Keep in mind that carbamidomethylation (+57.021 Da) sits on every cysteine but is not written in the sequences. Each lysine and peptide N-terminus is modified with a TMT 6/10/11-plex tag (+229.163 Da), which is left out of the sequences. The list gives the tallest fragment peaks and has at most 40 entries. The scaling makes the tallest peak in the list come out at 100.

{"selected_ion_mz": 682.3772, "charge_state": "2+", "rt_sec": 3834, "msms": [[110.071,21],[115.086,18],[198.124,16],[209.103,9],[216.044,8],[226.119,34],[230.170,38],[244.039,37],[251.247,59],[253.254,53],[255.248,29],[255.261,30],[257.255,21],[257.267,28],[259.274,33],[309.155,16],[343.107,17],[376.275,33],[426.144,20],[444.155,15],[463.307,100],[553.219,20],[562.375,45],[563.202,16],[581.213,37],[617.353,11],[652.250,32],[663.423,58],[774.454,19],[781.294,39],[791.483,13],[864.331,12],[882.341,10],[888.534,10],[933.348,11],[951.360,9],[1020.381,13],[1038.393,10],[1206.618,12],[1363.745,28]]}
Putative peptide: TVNEDAEK
Probability: 60%
Competing matches: none of these (prob. 40%)
Neutral mass: 1362.740 Da
Fragment matches: [(230.17, "cleaved tag"), (376.28, "y1"), (1363.75, "prec")]

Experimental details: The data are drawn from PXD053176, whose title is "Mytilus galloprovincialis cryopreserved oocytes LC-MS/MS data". The sample derives from Mytilus galloprovincialis. The sample: material: oocytes; multiplexed conditions: seawater control, DMSO 1.5 M, ethylene glycol 1.5 M, each cryoprotectant with flash freezing or monitored slow freezing; fraction: 1. Proteolysis was carried out with trypsin. These spectra were measured on LTQ Orbitrap Elite.